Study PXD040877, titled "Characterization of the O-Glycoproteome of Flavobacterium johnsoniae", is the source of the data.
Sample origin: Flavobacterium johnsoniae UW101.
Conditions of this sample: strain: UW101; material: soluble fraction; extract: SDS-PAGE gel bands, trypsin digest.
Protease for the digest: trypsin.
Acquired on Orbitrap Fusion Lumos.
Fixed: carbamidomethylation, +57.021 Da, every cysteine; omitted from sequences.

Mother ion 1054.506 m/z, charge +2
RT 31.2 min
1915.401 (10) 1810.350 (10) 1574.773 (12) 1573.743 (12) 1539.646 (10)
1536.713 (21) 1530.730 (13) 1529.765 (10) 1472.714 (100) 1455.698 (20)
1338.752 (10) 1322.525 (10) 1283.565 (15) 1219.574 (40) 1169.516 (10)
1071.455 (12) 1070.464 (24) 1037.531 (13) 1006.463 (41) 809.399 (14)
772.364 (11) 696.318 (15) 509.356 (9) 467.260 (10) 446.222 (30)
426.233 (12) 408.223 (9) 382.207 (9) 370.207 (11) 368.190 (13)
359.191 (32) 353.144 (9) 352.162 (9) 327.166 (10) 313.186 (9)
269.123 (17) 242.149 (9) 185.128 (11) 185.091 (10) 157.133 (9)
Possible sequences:
1. ALQGTTPGVNVSFNSGNM[Oxidation]NR[Dimethyl] [0.35]
Neutral mass: 2106.997 Da
Assignments: y14-CH4SO (1472.714) | y9-CH4SO (1006.463) | y11-CH4SO (1219.574) | y9 (1070.464) | y14 (1536.713) | b15-H2O (1455.698) | y11 (1283.565) | int PGVN (368.190) | b16 (1530.730) | y7-CH4SO (772.364) | b4 (370.207) | b2 (185.128) | int PGVNV (467.260) | y10 (1169.516) | b3 (313.186) | a2 (157.133)